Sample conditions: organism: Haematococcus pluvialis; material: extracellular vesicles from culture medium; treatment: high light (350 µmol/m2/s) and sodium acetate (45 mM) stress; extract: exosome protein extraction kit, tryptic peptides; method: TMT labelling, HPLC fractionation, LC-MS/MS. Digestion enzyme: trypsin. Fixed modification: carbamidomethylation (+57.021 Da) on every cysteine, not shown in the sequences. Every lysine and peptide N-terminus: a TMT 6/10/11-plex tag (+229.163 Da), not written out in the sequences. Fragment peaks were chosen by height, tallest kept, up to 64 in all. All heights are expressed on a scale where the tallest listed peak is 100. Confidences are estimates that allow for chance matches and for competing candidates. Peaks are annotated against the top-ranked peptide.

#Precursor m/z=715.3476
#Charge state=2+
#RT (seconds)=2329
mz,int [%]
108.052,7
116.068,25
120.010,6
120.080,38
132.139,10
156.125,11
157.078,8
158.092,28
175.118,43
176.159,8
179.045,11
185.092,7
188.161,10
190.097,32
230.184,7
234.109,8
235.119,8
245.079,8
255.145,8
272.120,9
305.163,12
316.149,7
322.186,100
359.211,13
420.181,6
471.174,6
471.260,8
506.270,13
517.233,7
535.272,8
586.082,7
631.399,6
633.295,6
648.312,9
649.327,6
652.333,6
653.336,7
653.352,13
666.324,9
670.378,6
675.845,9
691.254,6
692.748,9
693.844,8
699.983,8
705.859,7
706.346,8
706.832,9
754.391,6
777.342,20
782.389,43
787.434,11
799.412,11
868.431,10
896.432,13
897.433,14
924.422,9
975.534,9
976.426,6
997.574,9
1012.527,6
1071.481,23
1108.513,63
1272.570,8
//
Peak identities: 120.080 (immonium F) | 158.092 (y1-NH3) | 175.118 (y1) | 305.163 (y2-NH3) | 316.149 (y5-NH3++) | 322.186 (y2) | 359.211 (b1) | 420.181 (y3-NH3) | 517.233 (y4-NH3) | 648.312 (y5) | 653.352 (b3) | 706.346 (precursor-H2O++) | 706.832 (precursor-NH3++) | 754.391 (a4) | 777.342 (y6) | 782.389 (b4) | 868.431 (a5) | 896.432 (b5) | 897.433 (b5 13C) | 924.422 (y7) | 1071.481 (y8) | 1108.513 (b7)
Proposed sequence: EFFENPDFR
P(correct): 99%
PTMs: only the fixed ones
Elemental formula: C64[13C]4H93N14[15N]O19
Monoisotopic mass: 1428.6877 Da
Intensity explained: 57%
Backbone bonds with an ion: 7 of 8
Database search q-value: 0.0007